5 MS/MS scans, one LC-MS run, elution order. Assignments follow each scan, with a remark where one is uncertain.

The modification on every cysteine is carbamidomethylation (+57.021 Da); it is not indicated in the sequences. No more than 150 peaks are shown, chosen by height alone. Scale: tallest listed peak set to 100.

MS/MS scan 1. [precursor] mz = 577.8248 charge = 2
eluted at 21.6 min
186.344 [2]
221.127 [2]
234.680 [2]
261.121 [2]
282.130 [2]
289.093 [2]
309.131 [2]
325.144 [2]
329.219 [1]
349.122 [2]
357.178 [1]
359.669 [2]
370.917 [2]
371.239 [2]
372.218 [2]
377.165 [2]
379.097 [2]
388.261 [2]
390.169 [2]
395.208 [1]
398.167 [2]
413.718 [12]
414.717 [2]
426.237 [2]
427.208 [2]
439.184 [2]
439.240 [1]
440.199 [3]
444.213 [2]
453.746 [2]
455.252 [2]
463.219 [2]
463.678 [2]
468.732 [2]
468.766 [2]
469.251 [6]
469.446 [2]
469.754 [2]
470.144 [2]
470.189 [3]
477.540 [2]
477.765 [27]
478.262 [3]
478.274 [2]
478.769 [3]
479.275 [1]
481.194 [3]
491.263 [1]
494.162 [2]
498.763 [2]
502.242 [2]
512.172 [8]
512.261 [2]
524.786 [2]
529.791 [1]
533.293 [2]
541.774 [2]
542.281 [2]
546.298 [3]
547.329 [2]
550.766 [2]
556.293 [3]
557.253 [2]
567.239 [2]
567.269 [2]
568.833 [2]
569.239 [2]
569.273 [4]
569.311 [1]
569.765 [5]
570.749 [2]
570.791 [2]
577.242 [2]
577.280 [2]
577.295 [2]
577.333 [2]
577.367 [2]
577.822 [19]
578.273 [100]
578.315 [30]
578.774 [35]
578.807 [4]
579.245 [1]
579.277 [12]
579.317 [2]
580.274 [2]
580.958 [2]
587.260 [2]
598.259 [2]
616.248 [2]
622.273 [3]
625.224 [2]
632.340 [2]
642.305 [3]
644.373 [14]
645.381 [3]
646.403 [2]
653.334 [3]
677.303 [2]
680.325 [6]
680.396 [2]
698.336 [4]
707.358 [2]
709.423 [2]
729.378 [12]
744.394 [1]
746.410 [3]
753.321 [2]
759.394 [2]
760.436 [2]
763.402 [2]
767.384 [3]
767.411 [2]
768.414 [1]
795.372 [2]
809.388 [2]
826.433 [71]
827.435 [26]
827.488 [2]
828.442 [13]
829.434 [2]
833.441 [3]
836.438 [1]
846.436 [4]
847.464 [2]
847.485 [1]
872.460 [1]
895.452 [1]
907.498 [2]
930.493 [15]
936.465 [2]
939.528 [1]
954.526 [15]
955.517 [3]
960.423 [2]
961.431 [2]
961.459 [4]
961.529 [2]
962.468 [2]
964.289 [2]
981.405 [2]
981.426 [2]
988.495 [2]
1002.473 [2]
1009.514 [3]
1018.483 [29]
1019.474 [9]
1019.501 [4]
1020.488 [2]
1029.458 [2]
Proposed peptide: TVKPPEDQLK
Assignment confidence: 90%
Peak assignments: 329.219 b3; 357.178 int. DQL; 388.261 y3; 413.718 y7²⁺; 439.184 int. PPED; 468.766 y8-H2O²⁺; 469.251 y8-NH3²⁺; 469.754 y8-NH3²⁺ M+1; 470.189 int. PEDQ; 477.765 y8²⁺; 478.262 y8²⁺ M+1; 567.239 int. PPEDQ; 569.311 parent-NH3²⁺; 577.822 parent²⁺; 680.325 int. PPEDQL; 729.378 y6; 767.384 b7; 809.388 y7-NH3; 826.433 y7; 827.435 y7 M+1; 828.442 y7 M+2; 895.452 b8; 954.526 y8

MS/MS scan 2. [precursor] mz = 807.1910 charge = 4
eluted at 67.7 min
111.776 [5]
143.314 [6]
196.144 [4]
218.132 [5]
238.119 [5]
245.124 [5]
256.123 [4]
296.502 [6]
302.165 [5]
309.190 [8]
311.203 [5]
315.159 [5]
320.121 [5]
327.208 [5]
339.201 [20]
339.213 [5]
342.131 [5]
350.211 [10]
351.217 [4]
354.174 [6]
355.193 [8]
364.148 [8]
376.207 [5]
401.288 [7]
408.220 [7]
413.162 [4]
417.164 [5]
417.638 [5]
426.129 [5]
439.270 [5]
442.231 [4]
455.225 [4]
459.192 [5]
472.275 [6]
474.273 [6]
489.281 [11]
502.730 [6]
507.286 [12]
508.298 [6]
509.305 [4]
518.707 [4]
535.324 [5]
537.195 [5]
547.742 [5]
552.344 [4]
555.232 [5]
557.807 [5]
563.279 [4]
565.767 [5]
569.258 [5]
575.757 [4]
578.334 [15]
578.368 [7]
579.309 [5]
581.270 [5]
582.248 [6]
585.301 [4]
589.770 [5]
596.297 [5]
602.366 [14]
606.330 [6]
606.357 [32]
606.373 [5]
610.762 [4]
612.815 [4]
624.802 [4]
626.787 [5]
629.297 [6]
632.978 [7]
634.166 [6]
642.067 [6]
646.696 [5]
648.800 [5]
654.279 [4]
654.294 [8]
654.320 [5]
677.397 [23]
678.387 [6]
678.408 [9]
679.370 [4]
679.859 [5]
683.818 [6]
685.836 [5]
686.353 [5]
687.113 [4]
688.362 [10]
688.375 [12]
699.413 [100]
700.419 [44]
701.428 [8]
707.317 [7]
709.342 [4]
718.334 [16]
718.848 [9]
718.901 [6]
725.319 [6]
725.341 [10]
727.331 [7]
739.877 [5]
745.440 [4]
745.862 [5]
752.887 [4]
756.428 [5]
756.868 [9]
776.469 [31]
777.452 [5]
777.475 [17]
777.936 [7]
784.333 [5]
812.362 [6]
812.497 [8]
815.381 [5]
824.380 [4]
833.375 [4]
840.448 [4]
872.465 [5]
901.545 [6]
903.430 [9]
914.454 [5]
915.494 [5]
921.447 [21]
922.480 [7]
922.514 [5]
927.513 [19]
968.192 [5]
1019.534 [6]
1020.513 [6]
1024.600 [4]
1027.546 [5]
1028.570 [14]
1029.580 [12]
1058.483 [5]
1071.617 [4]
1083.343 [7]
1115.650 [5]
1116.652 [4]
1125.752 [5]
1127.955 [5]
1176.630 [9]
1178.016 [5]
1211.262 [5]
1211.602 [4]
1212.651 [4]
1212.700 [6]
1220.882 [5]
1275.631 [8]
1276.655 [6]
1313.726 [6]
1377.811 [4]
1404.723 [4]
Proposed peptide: VAPAPAAVVPPTGPGM(ox)APVPTGVFTDIPISNIR
Assignment confidence: 85%
Peak assignments: 339.201 b4; 350.211 y6²⁺; 364.148 int. FTD; 408.220 int. PAPAA; 489.281 y4; 507.286 b6; 535.324 int. PAAVVP; 578.334 b7; 579.309 y10-H2O²⁺; 602.366 y5; 677.397 b8; 699.413 y6; 700.419 y6 M+1; 701.428 y6 M+2; 756.428 y14-H2O²⁺; 776.469 b9; 777.475 b9 M+1; 812.497 y7; 927.513 y8; 1028.570 y9; 1029.580 y9 M+1; 1071.617 b12; 1313.726 y12-H2O

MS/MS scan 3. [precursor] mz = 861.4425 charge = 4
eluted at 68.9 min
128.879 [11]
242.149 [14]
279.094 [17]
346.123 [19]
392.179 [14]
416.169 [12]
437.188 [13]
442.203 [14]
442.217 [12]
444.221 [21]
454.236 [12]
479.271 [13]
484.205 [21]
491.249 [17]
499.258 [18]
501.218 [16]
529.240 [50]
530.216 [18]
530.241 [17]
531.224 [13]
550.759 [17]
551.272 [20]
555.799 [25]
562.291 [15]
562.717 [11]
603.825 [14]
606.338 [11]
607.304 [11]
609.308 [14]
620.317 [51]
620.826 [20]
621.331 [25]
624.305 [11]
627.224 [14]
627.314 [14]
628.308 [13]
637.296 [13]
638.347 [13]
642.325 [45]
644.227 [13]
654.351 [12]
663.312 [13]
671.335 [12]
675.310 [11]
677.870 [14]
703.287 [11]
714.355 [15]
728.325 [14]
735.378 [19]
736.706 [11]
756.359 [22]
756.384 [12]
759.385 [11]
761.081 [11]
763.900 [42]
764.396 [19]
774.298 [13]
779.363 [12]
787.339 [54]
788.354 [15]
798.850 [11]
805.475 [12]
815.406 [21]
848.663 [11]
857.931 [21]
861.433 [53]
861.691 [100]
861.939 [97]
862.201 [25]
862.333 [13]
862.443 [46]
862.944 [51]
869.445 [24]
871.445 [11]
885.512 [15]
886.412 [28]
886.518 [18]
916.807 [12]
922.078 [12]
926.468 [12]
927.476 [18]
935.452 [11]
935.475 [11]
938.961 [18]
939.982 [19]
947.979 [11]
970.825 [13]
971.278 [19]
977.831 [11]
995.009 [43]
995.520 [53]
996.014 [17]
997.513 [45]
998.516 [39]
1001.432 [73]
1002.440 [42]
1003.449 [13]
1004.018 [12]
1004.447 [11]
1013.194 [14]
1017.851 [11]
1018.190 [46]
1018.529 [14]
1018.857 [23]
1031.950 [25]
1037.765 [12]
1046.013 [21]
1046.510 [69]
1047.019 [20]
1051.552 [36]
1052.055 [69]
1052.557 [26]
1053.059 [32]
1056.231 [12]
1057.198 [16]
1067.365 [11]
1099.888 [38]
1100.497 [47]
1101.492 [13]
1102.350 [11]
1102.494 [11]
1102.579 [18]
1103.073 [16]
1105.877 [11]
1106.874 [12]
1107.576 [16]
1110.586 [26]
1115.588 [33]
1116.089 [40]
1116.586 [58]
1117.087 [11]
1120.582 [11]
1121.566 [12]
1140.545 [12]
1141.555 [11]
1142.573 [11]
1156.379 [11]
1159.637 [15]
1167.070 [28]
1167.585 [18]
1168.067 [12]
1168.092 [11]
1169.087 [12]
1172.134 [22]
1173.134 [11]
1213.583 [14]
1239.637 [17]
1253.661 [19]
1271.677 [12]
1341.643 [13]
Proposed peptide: DYIHINIGALELSANHNILQIVDVCHDVEK
Assignment confidence: 99%
Peak assignments: 242.149 int. LQ; 279.094 b2; 392.179 b3; 437.188 int. ANHN; 499.258 b9²⁺; 501.218 y8²⁺; 529.240 b4; 530.241 b4 M+1; 550.759 y9²⁺; 555.799 b10²⁺; 607.304 y10²⁺; 609.308 y5-H2O; 620.317 b11²⁺; 624.305 b5-H2O; 627.314 y5; 642.325 b5; 671.335 y11²⁺; 735.378 y19³⁺; 756.359 b6; 787.339 y6; 869.445 b7; 886.412 y7; 926.468 b8; 995.009 b18²⁺; 997.513 b9; 998.516 b9 M+1; 1001.432 y8; 1002.440 y8 M+1; 1003.449 y8 M+2; 1004.447 y8 M+3; 1017.851 y27³⁺; 1046.013 y18²⁺; 1051.552 b19²⁺; 1052.055 b19²⁺ M+1; 1052.557 b19²⁺ M+2; 1053.059 b19²⁺ M+3; 1100.497 y9; 1101.492 y9 M+1; 1102.494 y9 M+2; 1102.579 y19²⁺; 1103.073 y19²⁺ M+1; 1110.586 b10; 1115.588 b20²⁺; 1116.089 b20²⁺ M+1; 1116.586 b20²⁺ M+2; 1117.087 b20²⁺ M+3; 1167.070 y20²⁺; 1172.134 b21²⁺; 1213.583 y10; 1239.637 b11; 1341.643 y11

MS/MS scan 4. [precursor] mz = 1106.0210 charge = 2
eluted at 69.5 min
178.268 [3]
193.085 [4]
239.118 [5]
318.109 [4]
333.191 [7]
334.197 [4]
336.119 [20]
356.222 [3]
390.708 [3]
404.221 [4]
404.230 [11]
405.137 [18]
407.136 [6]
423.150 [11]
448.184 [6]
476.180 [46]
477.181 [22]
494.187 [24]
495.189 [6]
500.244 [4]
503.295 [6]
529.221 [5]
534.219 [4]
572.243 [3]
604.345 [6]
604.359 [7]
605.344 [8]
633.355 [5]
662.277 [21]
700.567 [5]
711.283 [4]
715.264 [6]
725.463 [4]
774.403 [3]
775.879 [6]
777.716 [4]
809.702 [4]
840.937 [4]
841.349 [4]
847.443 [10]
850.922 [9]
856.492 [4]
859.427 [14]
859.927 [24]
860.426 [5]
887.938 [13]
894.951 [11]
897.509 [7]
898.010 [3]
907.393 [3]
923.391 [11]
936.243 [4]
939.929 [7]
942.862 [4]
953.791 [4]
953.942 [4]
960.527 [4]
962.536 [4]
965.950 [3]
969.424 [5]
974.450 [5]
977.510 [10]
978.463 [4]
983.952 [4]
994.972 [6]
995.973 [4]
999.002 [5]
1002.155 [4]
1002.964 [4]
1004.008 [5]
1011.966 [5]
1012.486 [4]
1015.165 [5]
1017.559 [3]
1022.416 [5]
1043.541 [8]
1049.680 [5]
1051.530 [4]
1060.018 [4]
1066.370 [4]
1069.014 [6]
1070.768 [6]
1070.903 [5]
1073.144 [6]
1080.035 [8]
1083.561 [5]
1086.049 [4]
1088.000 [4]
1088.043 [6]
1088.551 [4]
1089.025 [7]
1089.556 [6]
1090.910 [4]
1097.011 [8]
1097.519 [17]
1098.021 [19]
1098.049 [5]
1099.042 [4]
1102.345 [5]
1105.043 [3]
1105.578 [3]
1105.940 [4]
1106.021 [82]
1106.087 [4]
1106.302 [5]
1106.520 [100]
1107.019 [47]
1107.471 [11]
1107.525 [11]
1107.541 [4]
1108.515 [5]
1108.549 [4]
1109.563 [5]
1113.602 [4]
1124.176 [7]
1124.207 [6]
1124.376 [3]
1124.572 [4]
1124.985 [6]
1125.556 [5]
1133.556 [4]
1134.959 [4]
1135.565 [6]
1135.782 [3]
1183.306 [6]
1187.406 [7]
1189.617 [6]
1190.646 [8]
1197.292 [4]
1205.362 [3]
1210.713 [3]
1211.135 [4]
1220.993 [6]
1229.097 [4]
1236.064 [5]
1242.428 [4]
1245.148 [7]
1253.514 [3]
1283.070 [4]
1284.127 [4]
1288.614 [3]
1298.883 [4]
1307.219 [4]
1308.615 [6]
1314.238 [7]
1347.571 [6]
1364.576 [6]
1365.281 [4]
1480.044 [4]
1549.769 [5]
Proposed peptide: not identified

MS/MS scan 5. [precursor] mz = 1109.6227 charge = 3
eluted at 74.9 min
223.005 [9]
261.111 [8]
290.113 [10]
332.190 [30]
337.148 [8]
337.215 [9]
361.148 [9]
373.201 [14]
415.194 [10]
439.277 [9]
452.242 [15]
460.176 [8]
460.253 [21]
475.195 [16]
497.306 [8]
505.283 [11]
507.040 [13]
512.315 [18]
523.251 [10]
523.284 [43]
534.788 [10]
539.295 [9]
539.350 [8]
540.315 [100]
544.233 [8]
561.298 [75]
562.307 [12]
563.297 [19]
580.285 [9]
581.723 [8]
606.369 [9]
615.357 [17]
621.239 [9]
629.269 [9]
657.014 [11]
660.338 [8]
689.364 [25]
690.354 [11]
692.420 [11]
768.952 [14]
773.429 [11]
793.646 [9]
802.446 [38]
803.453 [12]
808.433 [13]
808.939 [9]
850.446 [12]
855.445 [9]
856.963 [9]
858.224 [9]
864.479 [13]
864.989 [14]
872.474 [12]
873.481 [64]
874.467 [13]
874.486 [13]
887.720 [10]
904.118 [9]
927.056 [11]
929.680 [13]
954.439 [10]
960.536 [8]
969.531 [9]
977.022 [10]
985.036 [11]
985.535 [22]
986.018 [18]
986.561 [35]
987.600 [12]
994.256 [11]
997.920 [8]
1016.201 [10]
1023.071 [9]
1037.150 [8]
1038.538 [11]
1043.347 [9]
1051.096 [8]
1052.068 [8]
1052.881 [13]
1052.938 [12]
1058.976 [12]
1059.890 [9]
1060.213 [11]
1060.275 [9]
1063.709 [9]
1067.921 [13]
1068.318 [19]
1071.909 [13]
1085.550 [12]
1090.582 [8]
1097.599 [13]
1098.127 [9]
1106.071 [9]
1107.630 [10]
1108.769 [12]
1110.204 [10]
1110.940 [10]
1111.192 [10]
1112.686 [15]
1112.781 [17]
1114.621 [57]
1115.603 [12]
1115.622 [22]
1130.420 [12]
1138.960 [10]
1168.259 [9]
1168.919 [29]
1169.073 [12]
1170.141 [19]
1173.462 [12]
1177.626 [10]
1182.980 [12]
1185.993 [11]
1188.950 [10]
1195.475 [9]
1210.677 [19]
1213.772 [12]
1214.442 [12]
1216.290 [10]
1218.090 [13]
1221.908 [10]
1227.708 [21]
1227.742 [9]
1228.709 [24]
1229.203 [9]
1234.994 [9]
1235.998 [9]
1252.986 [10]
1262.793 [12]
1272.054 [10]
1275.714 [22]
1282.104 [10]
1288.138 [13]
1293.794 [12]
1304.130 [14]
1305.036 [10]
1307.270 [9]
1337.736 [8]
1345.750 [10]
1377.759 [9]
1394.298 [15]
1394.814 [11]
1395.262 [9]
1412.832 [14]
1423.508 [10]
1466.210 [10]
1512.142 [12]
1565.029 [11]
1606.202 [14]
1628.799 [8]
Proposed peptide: QGLLGAPPAM(ox)PLLNGPALSTALLQLALQTQGQK
Assignment confidence: 90%
Peak assignments: 332.190 y3; 415.194 int. QTQG; 460.253 y4; 523.284 b6-NH3; 540.315 b6; 561.298 y5; 562.307 y5 M+1; 689.364 y6; 802.446 y7; 803.453 y7 M+1; 873.481 y8; 874.486 y8 M+1; 969.531 y9-NH3; 986.561 y9; 1097.599 y10-NH3; 1114.621 y10; 1115.622 y10 M+1; 1210.677 y11-NH3; 1227.708 y11; 1228.709 y11 M+1; 1275.714 b13; 1345.750 y26²⁺

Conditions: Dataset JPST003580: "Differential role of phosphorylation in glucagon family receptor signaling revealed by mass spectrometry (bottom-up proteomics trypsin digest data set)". Sample species: Homo sapiens. The peptides come from proteins digested with trypsin.